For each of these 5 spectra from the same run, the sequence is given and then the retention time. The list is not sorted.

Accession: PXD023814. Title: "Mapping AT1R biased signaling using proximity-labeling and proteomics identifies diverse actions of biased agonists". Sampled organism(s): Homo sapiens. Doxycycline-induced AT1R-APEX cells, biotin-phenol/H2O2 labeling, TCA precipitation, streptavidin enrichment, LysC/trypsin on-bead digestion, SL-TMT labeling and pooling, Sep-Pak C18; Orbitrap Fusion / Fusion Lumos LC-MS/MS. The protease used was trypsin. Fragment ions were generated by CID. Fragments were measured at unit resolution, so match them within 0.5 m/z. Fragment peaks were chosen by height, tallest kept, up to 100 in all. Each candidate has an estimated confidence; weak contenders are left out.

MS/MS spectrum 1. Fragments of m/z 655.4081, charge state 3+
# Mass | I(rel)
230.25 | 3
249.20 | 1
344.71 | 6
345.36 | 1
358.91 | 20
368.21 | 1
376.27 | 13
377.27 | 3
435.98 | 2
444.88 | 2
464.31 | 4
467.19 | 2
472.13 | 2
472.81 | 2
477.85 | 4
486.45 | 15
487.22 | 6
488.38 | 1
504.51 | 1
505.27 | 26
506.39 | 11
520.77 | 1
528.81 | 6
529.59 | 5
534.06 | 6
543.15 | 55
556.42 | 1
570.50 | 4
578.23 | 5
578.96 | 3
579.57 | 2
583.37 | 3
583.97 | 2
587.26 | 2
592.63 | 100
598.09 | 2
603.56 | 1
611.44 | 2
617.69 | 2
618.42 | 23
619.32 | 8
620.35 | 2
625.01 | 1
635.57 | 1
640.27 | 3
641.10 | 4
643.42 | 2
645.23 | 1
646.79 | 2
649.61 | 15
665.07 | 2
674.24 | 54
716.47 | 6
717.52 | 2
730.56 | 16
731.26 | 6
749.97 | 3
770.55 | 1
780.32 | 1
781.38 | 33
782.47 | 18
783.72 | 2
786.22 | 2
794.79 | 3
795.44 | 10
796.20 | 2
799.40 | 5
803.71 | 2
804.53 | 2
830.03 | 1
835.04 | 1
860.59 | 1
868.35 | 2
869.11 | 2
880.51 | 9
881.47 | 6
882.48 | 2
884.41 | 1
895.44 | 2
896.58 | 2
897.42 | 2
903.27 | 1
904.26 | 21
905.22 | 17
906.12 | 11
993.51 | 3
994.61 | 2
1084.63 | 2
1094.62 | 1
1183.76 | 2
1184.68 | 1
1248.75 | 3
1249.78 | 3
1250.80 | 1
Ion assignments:
- 376.27: y1 +K[TMT6plex]
- 505.27: y2 +E
- 618.42: y3 +I
- 781.38: y4 +Y
- 880.51: y5 +V
- 993.51: y6 +L
- 1248.75: y9 +PGT
- 716.47: b2 +[TMT6plex]-K[TMT6plex]E
- 358.91: b2²⁺
- 486.45: b5²⁺ +PGT
- 543.15: b6²⁺ +L
- 592.63: b7²⁺ +V
- 674.24: b8²⁺ +Y
- 730.56: b9²⁺ +I
- 583.37: b7-H2O²⁺
- 795.44: b10²⁺ or b3-H2O
- 649.61: parent-H2O³⁺
- 377.27: y1 iso1
- 506.39: y2 iso1
- 619.32: y3 iso1
- 717.52: b2 iso1
- 782.47: y4 iso1
- 881.47: y5 iso1
- 994.61: y6 iso1
- 1249.78: y9 iso1
Matches:
  [TMT6plex]-K[TMT6plex]EPGTLVYIEK[TMT6plex] (0.99)
RT (min): 36.6

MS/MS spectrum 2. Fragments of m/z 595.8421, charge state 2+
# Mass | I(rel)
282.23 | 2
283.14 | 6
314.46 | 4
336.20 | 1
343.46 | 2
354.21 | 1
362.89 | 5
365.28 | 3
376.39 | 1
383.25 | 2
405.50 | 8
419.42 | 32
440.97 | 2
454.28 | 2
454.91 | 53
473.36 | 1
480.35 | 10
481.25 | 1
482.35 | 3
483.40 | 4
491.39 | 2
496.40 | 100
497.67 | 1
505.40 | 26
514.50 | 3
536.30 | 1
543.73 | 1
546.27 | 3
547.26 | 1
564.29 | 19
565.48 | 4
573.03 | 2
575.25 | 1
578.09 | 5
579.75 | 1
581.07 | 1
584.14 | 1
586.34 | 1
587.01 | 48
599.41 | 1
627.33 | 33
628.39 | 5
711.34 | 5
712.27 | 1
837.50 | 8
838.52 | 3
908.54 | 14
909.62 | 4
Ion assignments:
- 283.14: y2 +TY
- 564.29: y5 +PLA
- 711.34: y6 +F
- 480.35: b2 +[TMT6plex]-IH
- 627.33: b3 +F
- 837.50: b5 +PL
- 419.42: b5²⁺
- 908.54: b6 +A
- 454.91: b6²⁺
- 505.40: b7²⁺ +T
- 546.27: y5-H2O
- 587.01: parent-H2O²⁺
- 481.25: b2 iso1
- 547.26: y5-H2O iso1
- 565.48: y5 iso1
- 628.39: b3 iso1
- 712.27: y6 iso1
- 838.52: b5 iso1
- 909.62: b6 iso1
Matches:
  [TMT6plex]-IHFPLATY (0.99)
RT (min): 53.3

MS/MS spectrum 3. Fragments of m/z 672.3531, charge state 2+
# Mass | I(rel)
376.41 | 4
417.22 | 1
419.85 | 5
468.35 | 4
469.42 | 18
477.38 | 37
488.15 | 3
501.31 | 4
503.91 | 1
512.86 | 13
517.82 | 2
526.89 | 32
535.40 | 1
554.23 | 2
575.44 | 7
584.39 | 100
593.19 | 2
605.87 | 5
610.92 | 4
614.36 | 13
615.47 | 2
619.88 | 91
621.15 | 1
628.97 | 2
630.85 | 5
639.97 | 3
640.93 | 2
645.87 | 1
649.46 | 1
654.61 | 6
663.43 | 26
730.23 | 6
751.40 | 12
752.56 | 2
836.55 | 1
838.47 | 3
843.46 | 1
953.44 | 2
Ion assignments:
- 730.23: y7
- 501.31: b3 +[TMT6plex]-TVA
- 614.36: b4 +I
- 751.40: b5 +H
- 838.47: b6 +S
- 953.44: b7 +D
- 477.38: b7²⁺
- 526.89: b8²⁺ +V
- 584.39: b9²⁺ +D
- 619.88: b10²⁺ +A
- 488.15: y5-H2O
- 663.43: parent-H2O²⁺
- 615.47: b4 iso1
- 752.56: b5 iso1
Matches:
  [TMT6plex]-TVAIHSDVDAS (0.99)
RT (min): 10.7

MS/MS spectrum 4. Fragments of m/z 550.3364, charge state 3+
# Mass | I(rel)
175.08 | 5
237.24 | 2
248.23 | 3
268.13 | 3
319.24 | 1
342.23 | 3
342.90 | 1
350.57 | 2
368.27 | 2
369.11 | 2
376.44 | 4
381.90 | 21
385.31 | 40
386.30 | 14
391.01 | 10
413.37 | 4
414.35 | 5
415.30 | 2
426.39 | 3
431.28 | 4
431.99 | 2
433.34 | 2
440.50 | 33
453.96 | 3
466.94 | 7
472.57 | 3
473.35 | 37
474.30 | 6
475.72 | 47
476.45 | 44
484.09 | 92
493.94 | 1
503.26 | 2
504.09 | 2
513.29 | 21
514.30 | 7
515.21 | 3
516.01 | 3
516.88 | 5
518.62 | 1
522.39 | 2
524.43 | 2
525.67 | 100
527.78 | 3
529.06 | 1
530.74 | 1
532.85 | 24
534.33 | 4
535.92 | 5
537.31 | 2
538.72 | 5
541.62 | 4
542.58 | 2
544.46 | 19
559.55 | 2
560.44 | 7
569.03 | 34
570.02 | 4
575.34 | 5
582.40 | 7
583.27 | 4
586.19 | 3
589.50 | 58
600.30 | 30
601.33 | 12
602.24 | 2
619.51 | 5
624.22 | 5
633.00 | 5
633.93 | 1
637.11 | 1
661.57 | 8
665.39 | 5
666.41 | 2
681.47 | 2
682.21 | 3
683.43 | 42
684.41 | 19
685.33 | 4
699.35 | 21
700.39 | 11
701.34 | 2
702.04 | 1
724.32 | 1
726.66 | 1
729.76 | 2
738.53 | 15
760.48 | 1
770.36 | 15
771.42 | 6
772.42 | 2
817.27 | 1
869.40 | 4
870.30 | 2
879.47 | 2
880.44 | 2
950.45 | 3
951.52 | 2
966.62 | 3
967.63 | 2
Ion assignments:
- 175.08: y1 +R
- 385.31: y3 +PI
- 513.29: y4 +Q
- 600.30: y5 +S
- 699.35: y6 +V
- 770.36: y7 +A
- 869.40: y8 +V
- 966.62: y9 +P
- 484.09: y9²⁺
- 534.33: y10²⁺ +T
- 414.35: b2 +[TMT6plex]-AI
- 582.40: b4 +PA
- 683.43: b5 +T
- 391.01: b6²⁺ +P
- 879.47: b7 +V
- 440.50: b7²⁺
- 475.72: b8²⁺ +A
- 525.67: b9²⁺ +V
- 569.03: b10²⁺ +S
- 665.39: b5-H2O
- 544.46: parent-H2O³⁺
- 415.30: b2 iso1
- 514.30: y4 iso1
- 601.33: y5 iso1
- 666.41: b5-H2O iso1
- 684.41: b5 iso1
- 700.39: y6 iso1
- 771.42: y7 iso1
- 870.30: y8 iso1
- 967.63: y9 iso1
Matches:
  [TMT6plex]-AIPATPVAVSQPIR (0.99)
RT (min): 37.5

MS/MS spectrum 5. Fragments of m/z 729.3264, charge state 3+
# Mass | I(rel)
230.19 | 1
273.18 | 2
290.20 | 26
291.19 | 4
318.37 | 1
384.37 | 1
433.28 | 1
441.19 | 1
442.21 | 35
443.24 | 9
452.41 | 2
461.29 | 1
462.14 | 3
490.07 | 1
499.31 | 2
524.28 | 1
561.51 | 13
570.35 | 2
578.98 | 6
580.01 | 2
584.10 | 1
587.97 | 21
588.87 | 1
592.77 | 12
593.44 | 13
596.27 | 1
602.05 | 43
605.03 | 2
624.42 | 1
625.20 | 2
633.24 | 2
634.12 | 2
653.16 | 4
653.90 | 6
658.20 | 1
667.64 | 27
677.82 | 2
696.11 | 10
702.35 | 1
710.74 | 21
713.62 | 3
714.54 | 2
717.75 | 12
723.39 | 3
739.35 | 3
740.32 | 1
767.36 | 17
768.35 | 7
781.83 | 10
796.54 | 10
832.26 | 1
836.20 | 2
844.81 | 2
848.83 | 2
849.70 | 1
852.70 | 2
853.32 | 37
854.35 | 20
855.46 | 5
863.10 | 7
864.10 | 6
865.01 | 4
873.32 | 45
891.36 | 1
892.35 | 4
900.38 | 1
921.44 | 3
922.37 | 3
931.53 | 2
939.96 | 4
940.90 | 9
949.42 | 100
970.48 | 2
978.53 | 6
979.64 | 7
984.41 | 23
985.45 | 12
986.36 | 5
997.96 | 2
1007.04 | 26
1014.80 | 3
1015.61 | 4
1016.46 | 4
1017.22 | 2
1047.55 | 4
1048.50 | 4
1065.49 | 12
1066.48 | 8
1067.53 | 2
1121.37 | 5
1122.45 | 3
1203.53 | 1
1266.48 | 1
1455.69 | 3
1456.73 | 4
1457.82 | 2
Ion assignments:
- 290.20: y2 +DR
- 462.14: y4 +GD
- 625.20: y5 +Y
- 853.32: y8 +GGN
- 984.41: y9 +M
- 1121.37: y10 +H
- 561.51: y10²⁺
- 605.03: y11²⁺ +S
- 710.74: y14²⁺ +PGG
- 844.81: y18²⁺
- 873.32: y19²⁺ +G
- 442.21: b2 +[TMT6plex]-PD
- 499.31: b3 +G
- 921.44: b9
- 978.53: b10 +G
- 1065.49: b11 +S
- 602.05: b12²⁺ +H
- 667.64: b13²⁺ +M
- 696.11: b14²⁺ +G
- 781.83: b16²⁺ +GN
- 863.10: b17²⁺ +Y
- 1047.55: b11-H2O
- 592.77: b12-H2O²⁺
- 939.96: b19-H2O²⁺
- 767.36: b7 or y16²⁺
- 443.24: b2 iso1
- 854.35: y8 iso1
- 985.45: y9 iso1
- 1066.48: b11 iso1
- 1122.45: y10 iso1
Matches:
  [TMT6plex]-PDGPGGGPGGSHMGGNYGDDR (0.90)
RT (min): 7.3